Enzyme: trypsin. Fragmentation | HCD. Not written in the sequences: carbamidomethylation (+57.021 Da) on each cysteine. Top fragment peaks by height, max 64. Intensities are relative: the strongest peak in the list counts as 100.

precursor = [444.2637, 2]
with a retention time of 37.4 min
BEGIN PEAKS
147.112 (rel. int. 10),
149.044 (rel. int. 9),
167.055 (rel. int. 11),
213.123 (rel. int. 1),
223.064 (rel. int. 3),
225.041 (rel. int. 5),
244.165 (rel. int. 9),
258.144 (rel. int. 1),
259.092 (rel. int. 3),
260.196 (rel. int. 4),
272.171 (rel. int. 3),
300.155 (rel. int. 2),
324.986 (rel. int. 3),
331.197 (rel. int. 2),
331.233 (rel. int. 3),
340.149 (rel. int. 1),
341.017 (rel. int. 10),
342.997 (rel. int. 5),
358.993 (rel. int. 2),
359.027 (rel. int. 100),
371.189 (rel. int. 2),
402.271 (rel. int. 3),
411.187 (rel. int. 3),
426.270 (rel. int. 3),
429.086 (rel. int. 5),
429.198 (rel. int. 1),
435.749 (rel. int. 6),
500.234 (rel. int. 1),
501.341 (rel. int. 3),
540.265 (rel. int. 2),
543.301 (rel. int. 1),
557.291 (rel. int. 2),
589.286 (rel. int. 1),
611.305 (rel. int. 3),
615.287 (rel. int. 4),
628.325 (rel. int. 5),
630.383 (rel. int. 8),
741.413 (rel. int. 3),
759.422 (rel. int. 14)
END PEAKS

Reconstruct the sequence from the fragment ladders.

Precursor (2+) at m/z 444.2637: neutral mass 886.513 Da.

With water plus a proton (19.018) as the starting point, the y ladder from the C-terminus reads:
y1 147.112: +128.094 = K
y2 260.196: +113.084 = L/I
y3 331.233: +71.037 = A
y4 402.271: +71.038 = A
y5 501.341: +99.070 = V
y6 630.383: +129.042 = E
y7 759.422: +129.039 = E
The whole peptide (MH+) lies 128.10 above the last y ion, matching K

b ladder, read from the N-terminal end, beginning with a proton (1.007):
b2 258.144: +257.137 = a gap that fits E + K, or R + T (order open)
b ion 557.291: +299.147 = a gap that fits L/I + W (order open)
b ion 628.325: +71.034 = A
b ion 741.413: +113.088 = L/I
What remains between the final b ion and the whole peptide (MH+, less water)? 128.10 = K

Answer: the peptide is KEEVAALK, with calculated mass 886.512 Da. The masses do not tell L from I, so that choice is not read from the ladders.

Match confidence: 99%
Peak labels:
147.112,y1
258.144,b2
260.196,y2
300.155,internal-EVA
331.233,y3
371.189,internal-EVAA
402.271,y4
429.198,internal-EEVA
435.749,parent-17^2+
501.341,y5
540.265,b5-17
557.291,b5
611.305,b6-17
628.325,b6
630.383,y6
741.413,b7
759.422,y7